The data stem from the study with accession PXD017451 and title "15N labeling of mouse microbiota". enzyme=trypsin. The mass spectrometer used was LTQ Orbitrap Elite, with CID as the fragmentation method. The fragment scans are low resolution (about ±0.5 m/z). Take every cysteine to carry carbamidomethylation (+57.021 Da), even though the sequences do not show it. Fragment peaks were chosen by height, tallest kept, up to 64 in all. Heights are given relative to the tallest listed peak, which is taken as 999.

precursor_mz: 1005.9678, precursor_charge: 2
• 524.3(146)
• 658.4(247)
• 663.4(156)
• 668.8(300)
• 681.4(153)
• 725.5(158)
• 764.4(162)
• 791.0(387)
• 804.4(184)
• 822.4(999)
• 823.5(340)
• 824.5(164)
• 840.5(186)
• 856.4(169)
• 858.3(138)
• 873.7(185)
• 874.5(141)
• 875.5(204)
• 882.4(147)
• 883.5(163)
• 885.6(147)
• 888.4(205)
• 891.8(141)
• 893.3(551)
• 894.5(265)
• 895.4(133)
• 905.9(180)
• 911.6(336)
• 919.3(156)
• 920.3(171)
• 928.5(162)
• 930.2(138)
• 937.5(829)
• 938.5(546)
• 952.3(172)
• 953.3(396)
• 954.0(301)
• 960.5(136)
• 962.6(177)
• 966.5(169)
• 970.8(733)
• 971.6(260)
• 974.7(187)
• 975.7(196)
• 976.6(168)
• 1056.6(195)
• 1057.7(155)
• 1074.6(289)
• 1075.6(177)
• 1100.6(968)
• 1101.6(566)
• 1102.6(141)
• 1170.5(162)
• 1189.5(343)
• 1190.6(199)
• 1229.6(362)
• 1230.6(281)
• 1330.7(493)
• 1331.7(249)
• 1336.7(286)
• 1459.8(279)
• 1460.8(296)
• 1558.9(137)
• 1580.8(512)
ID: GFTFVETEYDPYTNTVK
Match probability: 99%
Other candidates: none
PTMs: none
Calculated monoisotopic mass: 2009.9258 Da
Bond coverage: 8 of 16
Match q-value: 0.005
Observed mass: 2009.921 Da
Assigned peaks: 725.5 = y6, 822.4 = y7, 937.5 = y8, 1100.6 = y9, 1229.6 = y10, 1330.7 = y11, 1459.8 = y12, 1558.9 = y13, 681.4 = b6, 911.6 = b8, 1074.6 = b9, 1189.5 = b10, 663.4 = b6-H2O, 764.4 = b7-H2O, 1056.6 = b9-H2O, 524.3 = a5, 883.5 = a8, 823.5 = y7 M+1, 938.5 = y8 M+1, 1057.7 = b9-H2O M+1, 1075.6 = b9 M+1, 1101.6 = y9 M+1, 1190.6 = b10 M+1, 1230.6 = y10 M+1, 1331.7 = y11 M+1, 1460.8 = y12 M+1